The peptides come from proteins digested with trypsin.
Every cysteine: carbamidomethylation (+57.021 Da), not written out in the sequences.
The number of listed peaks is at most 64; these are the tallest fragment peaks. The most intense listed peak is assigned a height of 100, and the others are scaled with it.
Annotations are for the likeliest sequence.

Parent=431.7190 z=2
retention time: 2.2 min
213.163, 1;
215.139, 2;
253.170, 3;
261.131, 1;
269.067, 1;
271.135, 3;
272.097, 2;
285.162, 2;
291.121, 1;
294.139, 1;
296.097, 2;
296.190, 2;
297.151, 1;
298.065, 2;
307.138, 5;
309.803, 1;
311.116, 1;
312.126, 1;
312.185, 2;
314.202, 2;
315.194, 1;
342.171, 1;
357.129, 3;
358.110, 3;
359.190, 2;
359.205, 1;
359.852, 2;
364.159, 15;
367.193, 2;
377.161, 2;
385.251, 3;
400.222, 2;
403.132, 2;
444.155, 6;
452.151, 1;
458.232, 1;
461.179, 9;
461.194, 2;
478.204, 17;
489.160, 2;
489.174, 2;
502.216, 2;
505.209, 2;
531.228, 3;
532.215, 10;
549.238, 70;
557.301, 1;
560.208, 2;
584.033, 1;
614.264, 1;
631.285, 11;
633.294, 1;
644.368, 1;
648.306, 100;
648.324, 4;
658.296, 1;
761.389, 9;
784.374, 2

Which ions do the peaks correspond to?
307.138 → y2
364.159 → y3
478.204 → y4
549.238 → y5
648.306 → y6
761.389 → y7
215.139 → b2
314.202 → b3
385.251 → b4
461.179 → y4-NH3
532.215 → y5-NH3
631.285 → y6-NH3
296.190 → b3-H2O
342.171 → int. VANG
403.132 → int. ANGC

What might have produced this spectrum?
TLVANGCK, near certain

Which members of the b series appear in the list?
b2, b3 and b4.

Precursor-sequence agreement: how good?
The m/z calculates to 431.7262, so the error is -16.7 ppm.

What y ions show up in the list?
y2, y3, y4, y5, y6 and y7.